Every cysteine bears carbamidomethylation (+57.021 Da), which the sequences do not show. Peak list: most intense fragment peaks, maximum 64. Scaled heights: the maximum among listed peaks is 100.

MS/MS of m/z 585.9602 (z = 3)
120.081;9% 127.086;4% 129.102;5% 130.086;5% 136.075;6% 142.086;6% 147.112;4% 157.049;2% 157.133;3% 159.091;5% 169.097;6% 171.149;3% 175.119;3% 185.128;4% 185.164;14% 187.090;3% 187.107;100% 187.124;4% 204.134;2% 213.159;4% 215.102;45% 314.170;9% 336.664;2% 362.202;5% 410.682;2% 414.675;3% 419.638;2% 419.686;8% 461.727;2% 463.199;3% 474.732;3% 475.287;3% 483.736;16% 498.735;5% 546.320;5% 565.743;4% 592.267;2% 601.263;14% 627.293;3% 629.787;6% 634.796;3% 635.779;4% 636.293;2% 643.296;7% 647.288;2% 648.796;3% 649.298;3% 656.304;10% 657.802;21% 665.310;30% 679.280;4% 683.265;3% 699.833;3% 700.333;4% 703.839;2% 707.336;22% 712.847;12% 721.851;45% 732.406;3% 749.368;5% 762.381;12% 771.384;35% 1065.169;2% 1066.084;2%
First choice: DVVIAYEPVWAIGTGK with a calcium ion in place of two protons (+37.947 Da); the site is not settled
Chance of being right: 0.90
Other contenders: n/a
Observed mass: 1754.859 Da
Ion assignments: 129.102 y1-H2O, 130.086 y1-NH3, 136.075 Imm-Y, 147.112 y1, 157.133 internal IA-CO, 159.091 Imm-W, 185.128 internal IA, 185.164 internal VI-CO, 187.107 a2, 204.134 y2, 213.159 internal VI, 215.102 b2, 314.170 b3, 362.202 y4, 475.287 y5, 546.320 y6, 629.787 y11++, 656.304 y12-H2O++, 665.310 y12++, 712.847 y13-H2O++, 721.851 y13++, 732.406 y7, 762.381 y14-H2O++, 771.384 y14++

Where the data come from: Sampled organism(s): Marchantia polymorpha. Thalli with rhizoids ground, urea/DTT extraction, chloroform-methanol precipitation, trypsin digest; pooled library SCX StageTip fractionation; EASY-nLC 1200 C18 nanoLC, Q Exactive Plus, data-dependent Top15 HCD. Recorded for this sample: run type: fraction series; material: thallus with rhizoids; pooled conditions: Tak-1, Tak-2, Mpfer-1, Mpmri-1; extract: strong cation exchange fractionation; fraction: SCX fraction 5. Digestion enzyme: trypsin. For these measurements the instrument was Q Exactive Plus and fragmentation was done by HCD.